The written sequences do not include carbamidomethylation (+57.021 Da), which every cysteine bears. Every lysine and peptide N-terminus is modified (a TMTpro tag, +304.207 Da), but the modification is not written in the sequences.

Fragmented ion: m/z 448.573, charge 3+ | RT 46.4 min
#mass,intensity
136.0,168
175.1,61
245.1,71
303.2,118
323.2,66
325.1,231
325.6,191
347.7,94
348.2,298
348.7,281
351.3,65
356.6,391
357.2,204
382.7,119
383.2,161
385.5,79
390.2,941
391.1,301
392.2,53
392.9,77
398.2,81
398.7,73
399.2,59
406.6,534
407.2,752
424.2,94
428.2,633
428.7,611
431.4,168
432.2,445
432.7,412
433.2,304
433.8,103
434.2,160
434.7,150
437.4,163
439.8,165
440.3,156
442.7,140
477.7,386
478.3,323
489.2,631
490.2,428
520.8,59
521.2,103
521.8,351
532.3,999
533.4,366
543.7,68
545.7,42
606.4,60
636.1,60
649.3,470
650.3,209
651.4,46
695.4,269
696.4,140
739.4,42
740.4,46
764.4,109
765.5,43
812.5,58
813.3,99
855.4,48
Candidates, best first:
#1 GAVYCVSQR (0.99)
Elemental formula: C51[13C]7H95N15[15N]2O17S
Share of listed intensity explained: 49%
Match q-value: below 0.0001
From protein: Pup--protein ligase (pafA, A0ABY3WNA6)
Species: Streptomyces formicae
Precursor neutral mass: 1342.697 Da
Residues whose order the peaks leave open: G1-V3
Peak assignments: b3 (532.3); y3 (390.2); b5^2+ (428.2); y4 (489.2); y6^2+ (406.6); y5 (649.3); b6^2+ (477.7); b3 isotope (533.4); y3 isotope (391.1); b4^2+ (348.2); b4 (695.4); y5^2+ (325.1); y5 isotope (650.3); immonium Y (136.0); p-18^3+ (442.7); b4 isotope (696.4); y2 (303.2); b7^2+ (521.2); y4^2+ (245.1); y1 (175.1); y6 (812.5); b5 (855.4)

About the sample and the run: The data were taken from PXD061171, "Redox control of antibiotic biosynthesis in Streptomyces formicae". Organism of origin: Streptomyces formicae. Experimental condition: material: whole-cell biomass; medium: SFM agar; time: 5 days growth. The peptides come from proteins digested with trypsin. For these measurements the instrument was Orbitrap Eclipse and fragmentation was done by CID. The fragment scans are low resolution (about ±0.5 m/z).